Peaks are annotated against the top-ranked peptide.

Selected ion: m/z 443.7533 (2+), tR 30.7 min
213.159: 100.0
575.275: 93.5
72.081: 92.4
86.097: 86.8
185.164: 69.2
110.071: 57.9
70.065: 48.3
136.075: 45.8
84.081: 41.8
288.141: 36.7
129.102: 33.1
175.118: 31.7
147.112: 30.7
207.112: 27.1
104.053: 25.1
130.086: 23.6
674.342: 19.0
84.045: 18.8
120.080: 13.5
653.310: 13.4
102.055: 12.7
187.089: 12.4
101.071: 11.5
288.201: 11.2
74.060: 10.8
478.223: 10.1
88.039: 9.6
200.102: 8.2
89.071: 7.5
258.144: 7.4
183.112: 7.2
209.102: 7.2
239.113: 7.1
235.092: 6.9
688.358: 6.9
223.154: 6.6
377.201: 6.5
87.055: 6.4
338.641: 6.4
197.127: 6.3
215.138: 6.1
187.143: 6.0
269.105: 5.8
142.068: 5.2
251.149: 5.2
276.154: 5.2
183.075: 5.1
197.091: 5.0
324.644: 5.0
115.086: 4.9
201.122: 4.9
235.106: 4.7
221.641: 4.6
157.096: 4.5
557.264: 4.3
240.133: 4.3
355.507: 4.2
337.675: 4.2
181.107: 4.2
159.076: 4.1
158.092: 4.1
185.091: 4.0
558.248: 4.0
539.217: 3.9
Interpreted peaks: b(2) 213.16, y(5) 575.28, immonium V 72.08, immonium L/I 86.10, a(2) 185.16, immonium P 70.07, y(5)(2+) 288.14, y(1) 175.12, y(6) 674.34, immonium T 74.06, y(4) 478.22, immonium D 88.04, internal VP 197.13, internal PS-28 157.10, y(5)-18 557.26, y(6)(2+) 337.68, y(1)-17 158.09, internal PS 185.09, y(5)-17 558.25
Match: VLVPSTDR [0.99]
Mods: none; Monoisotopic mass: 885.4920 Da; Mass error: +0.1 ppm; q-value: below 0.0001

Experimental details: Organism of origin: Sparus aurata. Recorded for this sample: material: skin mucus; treatment: hypoxia. The sample was digested using trypsin. The data come from Q Exactive.